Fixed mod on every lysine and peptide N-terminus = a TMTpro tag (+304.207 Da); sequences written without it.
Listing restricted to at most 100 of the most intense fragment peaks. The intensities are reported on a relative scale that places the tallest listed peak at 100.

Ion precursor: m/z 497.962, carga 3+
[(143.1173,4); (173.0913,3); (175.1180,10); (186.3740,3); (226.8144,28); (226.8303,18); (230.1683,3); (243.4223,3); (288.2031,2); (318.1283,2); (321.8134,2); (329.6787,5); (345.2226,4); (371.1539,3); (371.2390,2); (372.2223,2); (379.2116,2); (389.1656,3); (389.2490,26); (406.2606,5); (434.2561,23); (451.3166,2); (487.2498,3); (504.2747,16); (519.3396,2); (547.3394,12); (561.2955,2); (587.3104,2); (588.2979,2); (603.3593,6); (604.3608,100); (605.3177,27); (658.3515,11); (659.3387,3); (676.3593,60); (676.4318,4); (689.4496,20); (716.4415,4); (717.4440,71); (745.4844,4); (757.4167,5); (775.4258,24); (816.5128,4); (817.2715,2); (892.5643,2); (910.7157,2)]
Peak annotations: {"173.0913": "int. AT", "175.1180": "y1", "288.2031": "y2", "318.1283": "int. TDT", "329.6787": "y6-H2O^2+", "371.2390": "y3-H2O", "372.2223": "y3-NH3", "379.2116": "y7-H2O^2+", "389.1656": "int. ATDT", "389.2490": "y3", "406.2606": "a1", "434.2561": "b1", "487.2498": "y4-NH3", "504.2747": "y4", "519.3396": "a2", "547.3394": "b2", "587.3104": "y5-H2O", "588.2979": "y5-NH3", "604.3608": "b3", "605.3177": "y5", "658.3515": "y6-H2O", "659.3387": "y6-NH3", "676.3593": "y6", "689.4496": "a4", "717.4440": "b4", "757.4167": "y7-H2O", "775.4258": "y7", "816.5128": "b5"}
Proposed peptide: ELGLVATDTLR
Estimated probability: 99%
Next best: -
Monoisotopic mass: 1490.8629 Da
Matched intensity: 83%
Precursor neutral mass: 1490.864 Da
Stretches of unproven order: none

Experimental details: Digestion of the proteins employed trypsin. Recorded on Orbitrap Fusion Lumos.